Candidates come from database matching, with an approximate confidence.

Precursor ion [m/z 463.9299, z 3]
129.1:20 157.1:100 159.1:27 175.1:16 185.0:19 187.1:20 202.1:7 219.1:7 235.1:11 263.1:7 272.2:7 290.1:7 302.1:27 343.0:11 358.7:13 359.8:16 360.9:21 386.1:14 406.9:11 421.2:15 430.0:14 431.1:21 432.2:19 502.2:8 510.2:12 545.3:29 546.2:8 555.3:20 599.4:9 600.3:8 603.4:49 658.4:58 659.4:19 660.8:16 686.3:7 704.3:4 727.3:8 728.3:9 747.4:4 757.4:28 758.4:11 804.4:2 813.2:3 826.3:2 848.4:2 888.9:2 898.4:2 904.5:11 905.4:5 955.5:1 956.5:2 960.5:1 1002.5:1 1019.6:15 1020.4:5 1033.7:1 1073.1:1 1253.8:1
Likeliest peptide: AIGEDFVLLKER (confidence 99%)
Theoretical neutral mass: 1388.7664 Da | Mass error: +1.1 ppm | Share of listed intensity explained: 52% | Protein match: Misshapen-like kinase 1 (Mink1, Q9JM52) | Organism: Mus musculus | Neutral mass: 1388.768 Da
Fragment ions:
157.1  a2 or y1-H2O
175.1  y1
185.0  b2
432.2  y3
510.2  y8²⁺
545.3  y4
546.2  y4 13C
599.4  b11-H2O²⁺
603.4  y10²⁺
658.4  y5
659.4  y5 13C
704.3  a7
757.4  y6
758.4  y6 13C
904.5  y7
905.4  y7 13C
1019.6  y8
1020.4  y8 13C

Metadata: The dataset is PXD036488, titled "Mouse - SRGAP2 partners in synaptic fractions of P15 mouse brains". Sample from Mus musculus. Sample details: strain: Swiss; material: brain synaptic membrane fraction; time: postnatal day 15; extract: co-immunoprecipitation, on-bead tryptic digest. Proteins were proteolysed with trypsin. For these measurements the instrument was Orbitrap Fusion and fragmentation was done by HCD. MS2 resolution: low (0.5 m/z tolerance).